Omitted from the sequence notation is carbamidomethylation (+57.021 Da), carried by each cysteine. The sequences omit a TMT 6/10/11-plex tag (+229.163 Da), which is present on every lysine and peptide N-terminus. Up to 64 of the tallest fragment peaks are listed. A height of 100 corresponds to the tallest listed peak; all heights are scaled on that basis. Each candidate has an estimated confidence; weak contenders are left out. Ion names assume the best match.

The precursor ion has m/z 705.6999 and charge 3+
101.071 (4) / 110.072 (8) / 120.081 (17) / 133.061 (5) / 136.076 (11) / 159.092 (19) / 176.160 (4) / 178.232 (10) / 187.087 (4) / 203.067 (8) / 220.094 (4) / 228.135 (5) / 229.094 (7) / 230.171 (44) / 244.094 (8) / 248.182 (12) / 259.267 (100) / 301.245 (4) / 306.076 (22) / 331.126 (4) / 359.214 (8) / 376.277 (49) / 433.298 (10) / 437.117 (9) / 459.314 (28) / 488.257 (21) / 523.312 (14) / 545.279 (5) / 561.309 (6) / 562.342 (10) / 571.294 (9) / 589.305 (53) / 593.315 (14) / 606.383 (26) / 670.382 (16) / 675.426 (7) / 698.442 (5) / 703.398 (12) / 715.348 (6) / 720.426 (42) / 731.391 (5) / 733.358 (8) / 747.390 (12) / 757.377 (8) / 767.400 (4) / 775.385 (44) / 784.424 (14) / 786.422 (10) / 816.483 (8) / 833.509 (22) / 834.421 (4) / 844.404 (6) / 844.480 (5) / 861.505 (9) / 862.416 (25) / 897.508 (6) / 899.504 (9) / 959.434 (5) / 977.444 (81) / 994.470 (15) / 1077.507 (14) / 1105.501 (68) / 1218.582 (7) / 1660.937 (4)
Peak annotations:
mz,ion
376.277,y1 +K
523.312,y2 +M[+15.9949]
670.382,y3 +F
784.424,y4 +N
897.508,y5 +L
359.214,b1 +E
488.257,b2 +E
589.305,b3 +T
775.385,b4 +W
862.416,b5 +S
977.444,b6 +D
1105.501,b7 +Q
1218.582,b8 +I
459.314,y2-CH4SO
606.383,y3-CH4SO
720.426,y4-CH4SO
767.400,y4-NH3
833.509,y5-CH4SO
571.294,b3-H2O
757.377,b4-H2O
844.404,b5-H2O
959.434,b6-H2O
561.309,a3
747.390,a4
834.421,a5
1077.507,a7
203.067,internal SD
228.135,internal LN
244.094,internal DQ
331.126,internal SDQ
101.071,immonium Q
120.081,immonium F
159.092,immonium W
230.171,intact tag
Putative IDs:
1) EETWSDQILNFM[+15.9949]K (99%)
Modifications: oxidation on M12 | Chemical formula: C89[13C]8H149N19[15N]2O29S | Precursor error: +0.9 ppm | Backbone bonds with an ion: 12 of 12 | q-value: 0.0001 | Protein's organism: Bacillus subtilis | Measured neutral mass: 2114.078 Da

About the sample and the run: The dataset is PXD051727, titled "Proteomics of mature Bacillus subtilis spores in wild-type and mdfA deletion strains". Source species: Bacillus subtilis PY79. Conditions of this sample: strain: PY79; material: mature spores; extract: high pH reversed-phase peptide fraction; fraction: 4. Cleavage enzyme: trypsin. The experiment used Orbitrap Fusion as its mass spectrometer.